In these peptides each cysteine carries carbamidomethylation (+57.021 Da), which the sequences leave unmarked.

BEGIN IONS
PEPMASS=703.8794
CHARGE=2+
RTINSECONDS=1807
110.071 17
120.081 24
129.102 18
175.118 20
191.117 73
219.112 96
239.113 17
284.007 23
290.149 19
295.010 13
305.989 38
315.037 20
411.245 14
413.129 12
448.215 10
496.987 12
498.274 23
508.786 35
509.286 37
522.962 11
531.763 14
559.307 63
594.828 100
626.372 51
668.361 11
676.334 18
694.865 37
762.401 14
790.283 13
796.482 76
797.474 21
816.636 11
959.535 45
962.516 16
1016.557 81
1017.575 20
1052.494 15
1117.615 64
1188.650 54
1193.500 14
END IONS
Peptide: AFATGYGLKSHVR
Probability correct: 0.99
Molecular formula: C64H99N19O17
Explained intensity: 75%
Observed mass: 1405.744 Da
Residues the ladder does not order: G7-L8, H11-V12
Fragment annotation: 594.828: y11²⁺; 219.112: b2; 1016.557: y9; 796.482: y7; 191.117: a2; 1117.615: y10; 559.307: y10²⁺; 1188.650: y11; 626.372: y5; 959.535: y8; 509.286: y9²⁺+i; 694.865: precursor-H2O²⁺; 508.786: y9²⁺; 120.081: immonium F; 498.274: y4; 175.118: y1; 290.149: b3; 110.071: immonium H; 411.245: y3; 668.361: y12²⁺; 448.215: b5

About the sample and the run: Organism: Homo sapiens. Protease for the digest: trypsin. The experiment used HCD for fragmentation.